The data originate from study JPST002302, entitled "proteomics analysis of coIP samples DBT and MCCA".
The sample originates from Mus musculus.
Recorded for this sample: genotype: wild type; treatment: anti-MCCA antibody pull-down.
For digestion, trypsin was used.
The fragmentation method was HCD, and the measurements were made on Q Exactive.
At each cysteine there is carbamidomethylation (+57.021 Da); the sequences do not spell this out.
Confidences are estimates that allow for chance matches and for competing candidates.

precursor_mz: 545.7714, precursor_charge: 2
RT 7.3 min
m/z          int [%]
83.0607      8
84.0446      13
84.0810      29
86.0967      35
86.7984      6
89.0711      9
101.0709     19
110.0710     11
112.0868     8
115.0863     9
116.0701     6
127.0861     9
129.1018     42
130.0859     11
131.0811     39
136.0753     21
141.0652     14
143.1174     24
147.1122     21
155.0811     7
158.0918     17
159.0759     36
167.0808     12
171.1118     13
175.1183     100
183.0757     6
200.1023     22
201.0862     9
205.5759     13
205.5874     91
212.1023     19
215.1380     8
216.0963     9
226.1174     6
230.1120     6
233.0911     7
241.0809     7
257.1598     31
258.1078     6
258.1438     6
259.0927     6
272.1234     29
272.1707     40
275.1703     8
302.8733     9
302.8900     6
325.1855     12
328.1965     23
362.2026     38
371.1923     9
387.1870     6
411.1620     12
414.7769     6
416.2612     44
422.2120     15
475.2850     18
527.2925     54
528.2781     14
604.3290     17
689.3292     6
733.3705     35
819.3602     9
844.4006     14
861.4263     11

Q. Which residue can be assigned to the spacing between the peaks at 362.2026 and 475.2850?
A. A gap of 113.0824 fits leucine or isoleucine (L/I), residue mass 113.0841.

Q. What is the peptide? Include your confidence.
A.
- ASAQEEISQK [99%]

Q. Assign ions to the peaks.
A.
* 147.1122 = y1 +K
* 275.1703 = y2 +Q
* 362.2026 = y3 +S
* 475.2850 = y4 +I
* 604.3290 = y5 +E
* 733.3705 = y6 +E
* 861.4263 = y7 +Q
* 159.0759 = b2 +AS
* 230.1120 = b3 +A
* 129.1018 = y1-H2O
* 130.0859 = y1-NH3
* 257.1598 = y2-H2O
* 258.1438 = y2-NH3
* 844.4006 = y7-NH3
* 422.2120 = y7-H2O++
* 141.0652 = b2-H2O
* 212.1023 = b3-H2O
* 131.0811 = a2
* 84.0446 = imm E-H2O
* 84.0810 = imm K-NH3
* 86.0967 = imm L/I
* 101.0709 = imm Q

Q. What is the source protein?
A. Titin (Ttn, A2ASS6), residues 34755 to 34764.